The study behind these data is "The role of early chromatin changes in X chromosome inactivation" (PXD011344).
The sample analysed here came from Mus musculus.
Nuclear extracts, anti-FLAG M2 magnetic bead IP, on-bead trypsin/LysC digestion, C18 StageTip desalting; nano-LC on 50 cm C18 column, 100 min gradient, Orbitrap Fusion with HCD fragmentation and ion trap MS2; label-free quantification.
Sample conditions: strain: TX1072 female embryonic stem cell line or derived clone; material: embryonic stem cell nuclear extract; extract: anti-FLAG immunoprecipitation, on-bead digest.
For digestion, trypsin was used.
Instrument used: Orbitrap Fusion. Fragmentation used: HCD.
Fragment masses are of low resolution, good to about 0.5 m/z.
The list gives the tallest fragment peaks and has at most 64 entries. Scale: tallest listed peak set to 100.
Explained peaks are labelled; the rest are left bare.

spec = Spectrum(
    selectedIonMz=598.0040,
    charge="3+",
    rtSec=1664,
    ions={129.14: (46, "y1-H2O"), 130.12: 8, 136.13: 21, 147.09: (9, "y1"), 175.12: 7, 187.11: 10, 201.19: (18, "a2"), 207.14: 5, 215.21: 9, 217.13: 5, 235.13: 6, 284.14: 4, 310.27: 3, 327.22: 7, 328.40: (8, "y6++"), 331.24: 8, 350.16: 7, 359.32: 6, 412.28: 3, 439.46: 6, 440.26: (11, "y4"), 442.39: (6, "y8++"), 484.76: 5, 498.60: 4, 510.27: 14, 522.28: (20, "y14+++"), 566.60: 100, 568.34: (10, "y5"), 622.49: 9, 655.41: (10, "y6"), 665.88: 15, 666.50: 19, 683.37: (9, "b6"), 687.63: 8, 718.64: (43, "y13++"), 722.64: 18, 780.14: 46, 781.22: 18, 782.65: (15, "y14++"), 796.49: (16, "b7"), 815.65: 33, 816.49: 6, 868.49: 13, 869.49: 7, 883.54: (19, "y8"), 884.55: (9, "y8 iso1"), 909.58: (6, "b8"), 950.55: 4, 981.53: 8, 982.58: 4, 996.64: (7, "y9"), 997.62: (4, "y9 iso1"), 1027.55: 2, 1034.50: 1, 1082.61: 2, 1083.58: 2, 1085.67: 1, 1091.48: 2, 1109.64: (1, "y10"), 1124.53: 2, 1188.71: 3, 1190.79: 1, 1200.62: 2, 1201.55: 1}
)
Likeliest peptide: DIKPDNLLLDSKGHVK
Posterior probability: 99%
Modified residues: none
Chemical formula: C79H134N22O25
Theoretical neutral mass: 1790.9890 Da
Precursor error: +0.6 ppm
Backbone bonds with an ion: 9 of 15
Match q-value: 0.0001
Taxon: Mus musculus
Order not fixed by the main ion series: D1-I2, P4-N6, L9-D10, G13-V15